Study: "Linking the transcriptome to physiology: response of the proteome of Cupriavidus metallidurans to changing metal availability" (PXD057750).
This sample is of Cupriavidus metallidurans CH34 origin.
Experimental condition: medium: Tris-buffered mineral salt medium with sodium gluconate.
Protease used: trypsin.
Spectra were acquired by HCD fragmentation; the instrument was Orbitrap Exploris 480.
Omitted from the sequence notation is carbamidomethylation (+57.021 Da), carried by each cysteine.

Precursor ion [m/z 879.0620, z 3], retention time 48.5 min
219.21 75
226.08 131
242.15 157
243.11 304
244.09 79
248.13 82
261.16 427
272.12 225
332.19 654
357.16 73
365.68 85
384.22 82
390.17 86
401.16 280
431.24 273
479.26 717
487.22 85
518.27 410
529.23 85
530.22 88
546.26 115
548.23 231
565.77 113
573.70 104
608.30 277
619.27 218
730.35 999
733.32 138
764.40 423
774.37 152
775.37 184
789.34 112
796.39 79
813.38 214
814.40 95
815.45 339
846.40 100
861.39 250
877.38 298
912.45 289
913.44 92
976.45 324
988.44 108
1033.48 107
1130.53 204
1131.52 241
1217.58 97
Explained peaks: 518.27 is y5, 730.35 is y7, 365.68 is y7++, 877.38 is y8, 976.45 is y9, 242.15 is b2, 384.22 is b4, 789.34 is b7, 988.44 is b9, 912.45 is y9-CH4SO, 796.39 is b8-CH4SO, 243.11 is int(GQG)
Putative peptide: LQAAM[Oxidation]EEAQGQGGDSGIVM[Oxidation]PDGSQAR
Est. probability: 90%
Other candidates: nothing close
Molecular formula: C104H171N33O43S2
Mass error: -0.3 ppm
Explained intensity: 32%
Taxon: Cupriavidus metallidurans
Order not shown by the fragments: L1-Q2, M5-E7, A8-Q9, G10-I17, P20-D21, G22-R26